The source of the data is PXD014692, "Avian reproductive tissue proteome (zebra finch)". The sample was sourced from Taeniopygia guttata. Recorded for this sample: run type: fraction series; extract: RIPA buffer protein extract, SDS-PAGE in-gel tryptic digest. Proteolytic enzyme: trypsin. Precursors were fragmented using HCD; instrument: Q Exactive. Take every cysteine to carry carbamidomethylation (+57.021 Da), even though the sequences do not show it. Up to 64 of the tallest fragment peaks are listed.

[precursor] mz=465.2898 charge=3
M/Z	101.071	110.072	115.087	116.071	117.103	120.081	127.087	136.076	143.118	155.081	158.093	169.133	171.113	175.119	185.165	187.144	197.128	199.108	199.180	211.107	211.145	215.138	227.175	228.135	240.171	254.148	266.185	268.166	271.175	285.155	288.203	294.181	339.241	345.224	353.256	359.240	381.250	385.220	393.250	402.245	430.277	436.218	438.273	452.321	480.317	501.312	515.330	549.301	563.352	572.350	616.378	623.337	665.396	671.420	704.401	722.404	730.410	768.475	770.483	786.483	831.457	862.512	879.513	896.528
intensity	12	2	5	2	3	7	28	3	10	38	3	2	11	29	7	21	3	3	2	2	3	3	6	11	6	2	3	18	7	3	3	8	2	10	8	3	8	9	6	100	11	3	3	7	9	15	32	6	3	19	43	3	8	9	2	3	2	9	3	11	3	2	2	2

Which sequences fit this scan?
GPLLVQGLTLGGLR
Assignment confidence: very strong, 99%

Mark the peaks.
  101.071 imm. Q
  127.087 a2
  143.118 internal GL-CO
  155.081 b2
  158.093 y1-NH3
  171.113 internal GL
  175.119 y1
  187.144 internal LT-CO
  197.128 internal LT-H2O
  199.180 internal LL-CO
  211.145 internal PL
  215.138 internal LT
  227.175 internal LL
  228.135 internal VQ
  240.171 a3
  268.166 b3
  271.175 y2-NH3
  285.155 internal VQG
  288.203 y2
  345.224 y3
  353.256 a4
  381.250 b4
  385.220 y4-NH3
  402.245 y4
  452.321 a5
  480.317 b5
  515.330 y5
  616.378 y6
  665.396 b7
  768.475 y8-H2O
  786.483 y8
  896.528 y9-H2O
Another precursor seems to contribute: ESLPPVVVAAAALR, 3+, precursor 464.94. Ions: y3 359.240, y4 430.277, y5 501.312, y6 572.350, b6 623.337, y7 671.420, b7 722.404, y8 770.483